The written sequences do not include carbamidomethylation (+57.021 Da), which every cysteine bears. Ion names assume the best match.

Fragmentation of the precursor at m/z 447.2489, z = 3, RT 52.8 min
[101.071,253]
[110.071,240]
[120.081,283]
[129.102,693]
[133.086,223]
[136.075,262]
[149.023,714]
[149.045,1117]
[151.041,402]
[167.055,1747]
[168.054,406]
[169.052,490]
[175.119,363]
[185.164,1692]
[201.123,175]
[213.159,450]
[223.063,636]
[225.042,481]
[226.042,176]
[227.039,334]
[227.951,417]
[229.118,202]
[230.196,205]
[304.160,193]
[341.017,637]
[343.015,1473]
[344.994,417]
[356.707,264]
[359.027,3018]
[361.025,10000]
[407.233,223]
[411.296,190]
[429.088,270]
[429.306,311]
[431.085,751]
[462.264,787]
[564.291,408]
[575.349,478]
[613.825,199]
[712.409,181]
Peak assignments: y1 at 175.12; y4 at 462.26; y5 at 575.35; y6 at 712.41; y6++ at 356.71; y7++ at 407.23; y10++ at 564.29; y11++ at 613.83; b2 at 213.16; a2 at 185.16; Q immonium at 101.07; H immonium at 110.07
Candidate: LVEGQTHISISR 0.99
Mods: none; Chemical formula: C57H98N18O19; Theoretical neutral mass: 1338.7256 Da; Mass error: -0.5 ppm; Share of listed intensity explained: 17%; Bond coverage: 7 of 11; Residues whose order the peaks leave open: E3-Q5, S9-S11

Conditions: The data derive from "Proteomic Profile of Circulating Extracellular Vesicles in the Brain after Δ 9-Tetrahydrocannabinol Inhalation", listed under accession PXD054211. The sample analysed here came from Rattus norvegicus. The study asks whether inhaled delta-9-tetrahydrocannabinol (THC) changes the protein cargo of extracellular vesicles circulating in rat cerebrospinal fluid. Male and female rats received acute (single 1 h session) or chronic (14 days) aerosolized THC or vehicle; CSF from 3 rats of the same sex and treatment was pooled per sample and EVs were analysed by label-free proteomics. Sample conditions: strain: Wistar; material: cerebrospinal fluid extracellular vesicles; extract: size-exclusion EV isolation, RIPA lysis, tryptic digest. Digestion: trypsin. For these measurements the instrument was Q Exactive HF-X.